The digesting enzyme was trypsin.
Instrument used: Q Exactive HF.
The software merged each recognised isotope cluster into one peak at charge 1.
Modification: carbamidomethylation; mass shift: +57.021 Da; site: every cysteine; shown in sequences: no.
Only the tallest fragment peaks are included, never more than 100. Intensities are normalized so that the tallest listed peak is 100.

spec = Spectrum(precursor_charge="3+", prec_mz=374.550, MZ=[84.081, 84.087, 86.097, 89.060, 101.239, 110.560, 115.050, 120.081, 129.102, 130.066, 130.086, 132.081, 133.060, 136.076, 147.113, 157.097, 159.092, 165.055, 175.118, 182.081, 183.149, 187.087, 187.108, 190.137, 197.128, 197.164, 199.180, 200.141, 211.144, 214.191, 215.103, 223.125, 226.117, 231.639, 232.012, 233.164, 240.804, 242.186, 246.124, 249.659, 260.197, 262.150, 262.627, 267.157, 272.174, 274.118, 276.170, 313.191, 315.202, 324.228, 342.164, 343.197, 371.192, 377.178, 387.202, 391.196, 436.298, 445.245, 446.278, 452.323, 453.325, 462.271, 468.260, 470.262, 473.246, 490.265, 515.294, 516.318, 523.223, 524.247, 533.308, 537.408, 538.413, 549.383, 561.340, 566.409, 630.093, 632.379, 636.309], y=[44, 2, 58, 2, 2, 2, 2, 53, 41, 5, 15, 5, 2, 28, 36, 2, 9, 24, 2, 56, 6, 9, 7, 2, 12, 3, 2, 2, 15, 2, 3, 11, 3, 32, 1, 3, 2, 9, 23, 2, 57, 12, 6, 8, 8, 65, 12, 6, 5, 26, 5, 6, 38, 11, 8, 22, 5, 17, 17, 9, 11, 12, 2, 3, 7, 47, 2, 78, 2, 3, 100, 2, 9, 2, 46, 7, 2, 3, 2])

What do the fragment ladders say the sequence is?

For the precursor at m/z 374.550 in charge state 3+, the neutral mass is 1120.628 Da.

Here is the y series, read from the C-terminus and starting from water plus a proton (19.018):
y1 147.113: +128.095 = K
y2 260.197: +113.084 = L/I
y3 446.278: +186.081 = W
y4 533.308: +87.030 = S
y5 632.379: +99.071 = V
Delta (MH+ - last y): 489.26 = an unresolved gap

Reading from the N-terminal end, the b series starts at a proton (1.007):
b2 276.170: +275.163 = possibly F + K (order not shown)
b3 391.196: +115.026 = D
b4 490.265: +99.069 = V

Reading, N- to C-terminus: [275.163]DVVSWLK (unresolved stretches are given as masses). Leu and Ile weigh the same, so both are written L.

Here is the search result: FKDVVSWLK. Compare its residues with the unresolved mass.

The gap of 275.163 is FK, calculated 275.163.
Its calculated mass is 1120.628 Da, and the precursor gives 1120.628.

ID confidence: firm, 99%
Identified fragments: 147.113 [y1], 260.197 [y2], 446.278 [y3], 533.308 [y4], 267.157 [y4^2+], 632.379 [y5], 276.170 [b2], 391.196 [b3], 490.265 [b4], 129.102 [y1-H2O], 130.086 [y1-NH3], 242.186 [y2-H2O], 515.294 [y4-H2O], 462.271 [a4], 343.197 [int(KDV)], 387.202 [int(SWL)], 84.081 [imm(K-NH3)], 86.097 [imm(L/I)], 120.081 [imm(F)], 159.092 [imm(W)]